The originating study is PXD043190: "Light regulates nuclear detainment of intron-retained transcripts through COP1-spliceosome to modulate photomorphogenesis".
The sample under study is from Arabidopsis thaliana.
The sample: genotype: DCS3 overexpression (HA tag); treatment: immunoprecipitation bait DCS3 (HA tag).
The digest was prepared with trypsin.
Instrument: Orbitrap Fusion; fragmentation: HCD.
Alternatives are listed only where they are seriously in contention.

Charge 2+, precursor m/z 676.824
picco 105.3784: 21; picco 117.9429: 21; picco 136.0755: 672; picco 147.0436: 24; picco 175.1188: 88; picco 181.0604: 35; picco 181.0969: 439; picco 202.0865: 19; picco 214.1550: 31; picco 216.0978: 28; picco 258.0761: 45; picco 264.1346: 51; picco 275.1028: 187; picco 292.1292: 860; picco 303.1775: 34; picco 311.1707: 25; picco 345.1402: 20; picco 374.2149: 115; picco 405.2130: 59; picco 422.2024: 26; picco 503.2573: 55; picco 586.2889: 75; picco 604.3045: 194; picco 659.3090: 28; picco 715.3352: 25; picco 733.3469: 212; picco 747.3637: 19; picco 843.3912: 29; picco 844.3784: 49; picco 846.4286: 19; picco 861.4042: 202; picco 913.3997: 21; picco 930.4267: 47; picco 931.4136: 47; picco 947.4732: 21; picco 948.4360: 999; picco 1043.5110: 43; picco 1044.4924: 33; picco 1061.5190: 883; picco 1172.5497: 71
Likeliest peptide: YQISQETEAQR
Confidence: 99%
Mods: none; Formula: C56H89N17O22; Theoretical neutral mass: 1351.6368 Da; Matched intensity: 87%; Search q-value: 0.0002; Precursor neutral mass: 1351.633 Da; Residues whose order the peaks leave open: Y1-Q2
Peak assignments:
y1 175.1188
y2 303.1775
y3 374.2149
y4 503.2573
y5 604.3045
y6 733.3469
y7 861.4042
y8 948.4360
y9 1061.5190
b2 292.1292
b3 405.2130
y5-H2O 586.2889
y6-H2O 715.3352
y7-H2O 843.3912
y7-NH3 844.3784
y7-H2O²⁺ 422.2024
y8-H2O 930.4267
y8-NH3 931.4136
y9-H2O 1043.5110
y9-NH3 1044.4924
y10-NH3 1172.5497
b2-NH3 275.1028
a2 264.1346
internal-SQ 216.0978
internal-SQE 345.1402
Y immonium 136.0755